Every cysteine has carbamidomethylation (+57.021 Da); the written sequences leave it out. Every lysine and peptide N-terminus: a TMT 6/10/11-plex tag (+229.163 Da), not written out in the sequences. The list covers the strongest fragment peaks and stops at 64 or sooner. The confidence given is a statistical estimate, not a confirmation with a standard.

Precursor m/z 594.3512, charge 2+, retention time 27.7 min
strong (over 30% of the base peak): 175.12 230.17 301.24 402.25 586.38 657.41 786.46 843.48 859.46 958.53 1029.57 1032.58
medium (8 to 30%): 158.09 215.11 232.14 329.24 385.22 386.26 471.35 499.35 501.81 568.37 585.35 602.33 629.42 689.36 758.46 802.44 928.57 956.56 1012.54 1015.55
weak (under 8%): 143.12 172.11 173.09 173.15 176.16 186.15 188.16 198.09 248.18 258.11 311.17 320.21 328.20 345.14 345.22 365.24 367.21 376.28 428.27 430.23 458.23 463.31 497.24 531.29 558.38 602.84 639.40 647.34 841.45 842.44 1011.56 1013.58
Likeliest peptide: VGISAEGLGR
Estimated confidence: 99%
Next best: none in contention
Mods: only the fixed ones
Monoisotopic mass: 1186.6873 Da
Share of listed intensity explained: 71%
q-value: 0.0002
Protein: Synaptotagmin-6 (Syt6, Q62746)
Residues: 468-477
Organism: Rattus norvegicus
Fragment matches:
175.12 → y1
232.14 → y2
345.22 → y3
402.25 → y4
531.29 → y5
602.33 → y6
689.36 → y7
802.44 → y8
859.46 → y9
329.24 → b1
386.26 → b2
499.35 → b3
586.38 → b4
657.41 → b5
786.46 → b6
843.48 → b7
956.56 → b8
1013.58 → b9
158.09 → y1-NH3
215.11 → y2-NH3
328.20 → y3-NH3
385.22 → y4-NH3
841.45 → y9-H2O
842.44 → y9-NH3
568.37 → b4-H2O
639.40 → b5-H2O
301.24 → a1
471.35 → a3
558.38 → a4
629.42 → a5
758.46 → a6
928.57 → a8
585.35 → prec-H2O++
258.11 → AEG internal
345.14 → SAEG internal
230.17 → tag ion

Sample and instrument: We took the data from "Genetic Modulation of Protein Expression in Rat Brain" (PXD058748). The sample was obtained from Rattus norvegicus. Recorded for this sample: material: whole brain. The digesting enzyme was trypsin. Instrument used: Orbitrap Fusion. Fragmentation used: HCD.